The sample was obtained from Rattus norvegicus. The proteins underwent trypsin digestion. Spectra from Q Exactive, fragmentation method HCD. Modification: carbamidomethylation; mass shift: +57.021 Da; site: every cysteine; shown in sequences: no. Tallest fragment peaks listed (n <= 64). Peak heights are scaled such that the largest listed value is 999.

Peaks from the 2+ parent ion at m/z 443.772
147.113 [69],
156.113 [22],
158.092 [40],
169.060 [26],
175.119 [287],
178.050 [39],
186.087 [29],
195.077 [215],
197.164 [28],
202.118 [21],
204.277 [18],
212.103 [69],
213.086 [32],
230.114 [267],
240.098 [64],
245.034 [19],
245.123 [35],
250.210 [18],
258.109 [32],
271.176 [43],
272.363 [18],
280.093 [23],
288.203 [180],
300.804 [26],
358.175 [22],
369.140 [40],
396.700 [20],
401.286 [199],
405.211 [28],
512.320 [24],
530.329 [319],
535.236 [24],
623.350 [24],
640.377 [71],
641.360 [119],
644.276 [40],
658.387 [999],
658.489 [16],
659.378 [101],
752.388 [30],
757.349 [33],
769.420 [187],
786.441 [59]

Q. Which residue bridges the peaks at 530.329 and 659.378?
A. Between the peaks lies a gap of 129.049, matching glutamate (E), for which the residue mass is 129.043.

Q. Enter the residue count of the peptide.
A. The peptide has 7 residues.

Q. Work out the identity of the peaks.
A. y1 +R = 175.12, y2 +L = 288.20, y3 +L = 401.29, y4 +E = 530.33, y5 +E = 659.38, y1-NH3 = 158.09, y2-NH3 = 271.18, y4-H2O = 512.32, y5-H2O = 641.36

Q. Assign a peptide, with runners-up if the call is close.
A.
1) VKEELLR | 98%

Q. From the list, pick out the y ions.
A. y1, y2, y3, y4 and y5.